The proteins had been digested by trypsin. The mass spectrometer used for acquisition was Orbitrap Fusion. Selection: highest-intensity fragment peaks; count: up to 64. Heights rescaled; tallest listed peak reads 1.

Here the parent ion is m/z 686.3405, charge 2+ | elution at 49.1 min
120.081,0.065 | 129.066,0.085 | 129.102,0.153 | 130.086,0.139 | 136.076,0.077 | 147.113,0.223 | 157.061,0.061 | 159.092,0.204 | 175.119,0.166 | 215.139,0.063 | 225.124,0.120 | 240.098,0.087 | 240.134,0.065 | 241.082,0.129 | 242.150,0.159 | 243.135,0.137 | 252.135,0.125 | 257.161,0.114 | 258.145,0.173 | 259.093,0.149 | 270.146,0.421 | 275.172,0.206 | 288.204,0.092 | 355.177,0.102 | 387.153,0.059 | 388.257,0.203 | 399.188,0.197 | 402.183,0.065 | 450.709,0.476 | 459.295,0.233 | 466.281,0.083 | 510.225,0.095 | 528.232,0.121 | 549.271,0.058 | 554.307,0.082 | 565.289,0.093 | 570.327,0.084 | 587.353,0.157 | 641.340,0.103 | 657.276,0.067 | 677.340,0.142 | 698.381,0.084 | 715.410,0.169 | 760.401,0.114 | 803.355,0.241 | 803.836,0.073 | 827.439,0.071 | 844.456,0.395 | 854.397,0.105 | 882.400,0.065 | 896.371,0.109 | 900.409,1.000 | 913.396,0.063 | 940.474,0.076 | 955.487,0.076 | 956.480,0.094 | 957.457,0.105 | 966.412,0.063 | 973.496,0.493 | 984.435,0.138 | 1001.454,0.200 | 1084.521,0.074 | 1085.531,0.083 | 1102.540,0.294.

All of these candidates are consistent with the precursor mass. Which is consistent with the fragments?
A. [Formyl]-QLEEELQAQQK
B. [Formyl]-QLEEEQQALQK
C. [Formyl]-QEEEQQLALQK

B, i.e. [Formyl]-QLEEEQQALQK. b and y ions that find a matching peak: 11 for A, 16 for B and 7 for C.

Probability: 0.90
Ion assignments:
129.066	a1
129.102	y1-H2O
130.086	y1-NH3
147.113	y1
157.061	b1
215.139	int. LE-CO
225.124	int. LE-H2O
241.082	int. EE-H2O
242.150	a2
243.135	int. LE
252.135	b2-H2O
257.161	y2-H2O
258.145	y2-NH3
259.093	int. EE
270.146	b2
275.172	y2
387.153	int. EEQ
388.257	y3
399.188	b3
459.295	y4
510.225	b4-H2O
528.232	b4
570.327	y5-NH3
587.353	y5
657.276	b5
677.340	precursor-H2O++
698.381	y6-NH3
715.410	y6
844.456	y7
896.371	b7-NH3
913.396	b7
955.487	y8-H2O
956.480	y8-NH3
966.412	b8-H2O
973.496	y8
984.435	b8
1084.521	y9-H2O
1085.531	y9-H2O 13C
1102.540	y9